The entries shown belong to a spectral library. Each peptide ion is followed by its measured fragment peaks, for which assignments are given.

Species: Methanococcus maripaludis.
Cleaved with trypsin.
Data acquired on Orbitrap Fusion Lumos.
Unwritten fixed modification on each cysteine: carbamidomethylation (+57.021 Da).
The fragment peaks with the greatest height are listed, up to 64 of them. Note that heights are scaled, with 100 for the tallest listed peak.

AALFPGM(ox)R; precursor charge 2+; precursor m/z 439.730
86.096 : 54% = imm L/I
100.086 : 2%
115.086 : 18% = a2
120.080 : 25% = imm F
143.081 : 17% = b2
149.253 : 1%
155.081 : 2% = internal-PG
157.133 : 4% = internal-AL-CO
158.092 : 1% = y1-NH3
175.118 : 9% = y1
183.149 : 1%
185.128 : 2% = internal-AL
206.618 : 6% = y4-CH4SO²⁺
211.143 : 15%
217.133 : 2% = internal-FP-CO
219.112 : 1%
228.170 : 1% = a3
233.164 : 21% = internal-LF-CO
238.118 : 2%
238.617 : 27% = y4²⁺
245.128 : 4% = internal-FP
255.144 : 2%
256.165 : 32% = b3
261.159 : 5% = internal-LF
290.149 : 2%
298.150 : 1%
312.151 : 6% = y5²⁺
315.177 : 4% = y3-CH4SO
352.196 : 2%
358.210 : 2% = internal-LFP
375.238 : 3%
379.175 : 6% = y3
385.205 : 7%
394.219 : 1%
395.203 : 11%
412.229 : 100% = y4-CH4SO
459.202 : 3% = y4-NH3
476.227 : 84% = y4
532.273 : 3%
541.286 : 2%
542.273 : 3%
559.296 : 38% = y5-CH4SO
605.281 : 1%
623.295 : 24% = y5
672.379 : 18% = y6-CH4SO
736.377 : 9% = y6
743.416 : 2% = y7-CH4SO
Estimated confidence: 95%

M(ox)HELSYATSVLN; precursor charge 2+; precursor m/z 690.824
120.080 : 5%
129.102 : 6%
133.060 : 38% = y1
136.075 : 11% = imm Y
147.112 : 4%
153.065 : 4%
159.112 : 8% = internal-SV-CO
171.076 : 7%
185.164 : 12% = internal-VL-CO
187.107 : 5% = internal-SV
201.123 : 4% = internal-LS
210.025 : 8%
213.159 : 8% = internal-VL
221.102 : 6% = b2-CH4SO
224.103 : 8%
229.117 : 19% = y2-NH3
246.144 : 61% = y2
270.145 : 5% = internal-TSV-H2O
279.133 : 100%
285.101 : 20% = b2
288.155 : 4% = internal-TSV
300.193 : 5% = internal-SVL
349.183 : 4%
380.157 : 6% = b6-H2O²⁺
408.191 : 4%
410.681 : 5%
414.143 : 21% = b3
415.679 : 7% = b7-H2O²⁺
424.683 : 26% = b7²⁺
466.202 : 15% = b8-H2O²⁺
475.206 : 6% = b8²⁺
487.704 : 6%
494.237 : 4%
500.712 : 68%
509.718 : 31% = b9-H2O²⁺
512.246 : 4%
518.725 : 6% = b9²⁺
527.228 : 19% = b4
550.249 : 6%
559.253 : 19% = b10-H2O²⁺
596.250 : 12% = b5-H2O
614.259 : 22% = b5
695.322 : 5%
713.329 : 5% = b6-CH4SO
749.329 : 4% = a6
759.310 : 32% = b6-H2O
777.323 : 28% = b6
784.357 : 7% = b7-CH4SO
848.359 : 39% = b7
931.398 : 23% = b8-H2O
937.430 : 5%
949.403 : 17% = b8
974.399 : 6%
992.401 : 4%
1000.419 : 37%
1018.427 : 57% = b9-H2O
1036.438 : 24% = b9
1053.485 : 7%
1071.494 : 4%
1107.508 : 6% = a10
1117.495 : 39% = b10-H2O
1135.504 : 17% = b10
1136.524 : 7%
1248.593 : 6% = b11
Estimated confidence: 85%
Close rivals: MH(ox)ELSYATSVLN - 15%

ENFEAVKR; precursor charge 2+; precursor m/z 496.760
84.044 : 31% = imm E-H2O
84.080 : 26% = imm K-NH3
86.096 : 40%
102.054 : 32% = a1
110.071 : 34%
113.071 : 14%
120.080 : 98% = imm F
129.102 : 39%
130.086 : 18%
131.081 : 15%
136.075 : 37%
147.112 : 30%
155.081 : 11%
159.076 : 11%
159.091 : 9%
175.118 : 97% = y1
178.299 : 21%
181.060 : 19%
183.112 : 11%
187.107 : 26%
187.144 : 11%
199.070 : 14%
210.025 : 25%
215.102 : 15%
216.098 : 9% = a2
226.082 : 43% = b2-H2O
230.113 : 17%
234.122 : 9%
235.081 : 11%
244.092 : 33% = b2
249.123 : 11% = internal-FE-CO
252.108 : 42%
254.149 : 7%
262.139 : 25%
277.118 : 15% = internal-FE
285.134 : 10%
303.213 : 23% = y2
323.144 : 11%
328.128 : 21%
345.153 : 8%
348.153 : 8% = internal-FEA
357.209 : 7%
373.149 : 18% = b3-H2O
375.217 : 15% = y6²⁺
391.160 : 10% = b3
397.206 : 14%
402.281 : 36% = y3
432.237 : 9% = y7²⁺
456.294 : 8% = y4-NH3
463.202 : 9%
473.318 : 100% = y4
478.215 : 8%
479.242 : 13%
480.229 : 39%
487.755 : 74% = precursor-H2O²⁺
502.189 : 9% = b4-H2O
540.283 : 9%
584.348 : 13% = y5-H2O
602.359 : 81% = y5
611.323 : 9%
701.389 : 9%
749.425 : 73% = y6
863.471 : 8% = y7
874.437 : 18%
Estimated confidence: 99%